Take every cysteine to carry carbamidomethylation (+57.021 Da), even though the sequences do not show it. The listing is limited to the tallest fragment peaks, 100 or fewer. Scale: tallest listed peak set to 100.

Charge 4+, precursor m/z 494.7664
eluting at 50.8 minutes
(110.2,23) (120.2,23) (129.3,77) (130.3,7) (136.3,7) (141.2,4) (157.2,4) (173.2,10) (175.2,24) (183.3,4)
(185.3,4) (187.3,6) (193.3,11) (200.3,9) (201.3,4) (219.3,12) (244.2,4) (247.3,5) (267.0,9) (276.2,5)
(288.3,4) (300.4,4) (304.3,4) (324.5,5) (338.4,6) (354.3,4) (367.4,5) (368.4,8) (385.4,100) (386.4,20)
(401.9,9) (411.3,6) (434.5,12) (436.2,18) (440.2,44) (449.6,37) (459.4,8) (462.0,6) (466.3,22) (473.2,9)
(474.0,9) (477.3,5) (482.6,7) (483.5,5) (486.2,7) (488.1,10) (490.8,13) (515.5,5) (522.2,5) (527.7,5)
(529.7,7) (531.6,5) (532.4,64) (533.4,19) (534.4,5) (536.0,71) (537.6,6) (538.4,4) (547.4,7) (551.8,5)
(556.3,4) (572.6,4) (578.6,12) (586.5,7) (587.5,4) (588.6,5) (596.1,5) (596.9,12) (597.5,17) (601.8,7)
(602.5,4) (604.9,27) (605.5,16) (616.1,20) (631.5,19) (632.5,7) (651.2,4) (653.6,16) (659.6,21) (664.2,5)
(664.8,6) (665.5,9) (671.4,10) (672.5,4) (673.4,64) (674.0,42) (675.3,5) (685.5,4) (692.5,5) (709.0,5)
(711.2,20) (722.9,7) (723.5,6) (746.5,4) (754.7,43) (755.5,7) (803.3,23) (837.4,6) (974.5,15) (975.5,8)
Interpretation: DGAKPSDLNRPGHVFPLR
P(correct): 99%
Formula: C87H138N28O25; Monoisotopic mass: 1975.0388 Da; Error: -1.2 ppm; Cleavages seen: 13 of 17; Precursor neutral mass: 1975.036 Da
Labelled peaks:
| m/z | ion |
|---|---|
| 110.2 | imm(H) |
| 120.2 | imm(F) |
| 173.2 | b2 |
| 175.2 | y1 |
| 193.3 | y3++ |
| 244.2 | b3 |
| 267.0 | y4++ |
| 288.3 | y2 |
| 354.3 | b4-H2O |
| 368.4 | y3-NH3 |
| 385.4 | y3 |
| 386.4 | y3 iso1 |
| 436.2 | y11+++ |
| 449.6 | b13+++ or b9++ |
| 532.4 | y4 |
| 533.4 | y4 iso1 |
| 536.0 | y14+++ |
| 556.3 | b6 |
| 578.6 | y15+++ |
| 596.9 | y10++ |
| 604.9 | b12++ |
| 631.5 | y5 |
| 632.5 | y5 iso1 |
| 653.6 | y11++ |
| 671.4 | b7 |
| 672.5 | b7 iso1 |
| 673.4 | b13++ |
| 711.2 | y12++ |
| 754.7 | y13++ |
| 803.3 | y14++ |

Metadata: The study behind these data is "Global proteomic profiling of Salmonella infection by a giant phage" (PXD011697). Cleaved with trypsin. The peptides were measured on Orbitrap Fusion Lumos. The fragment scans are low resolution (about ±0.5 m/z).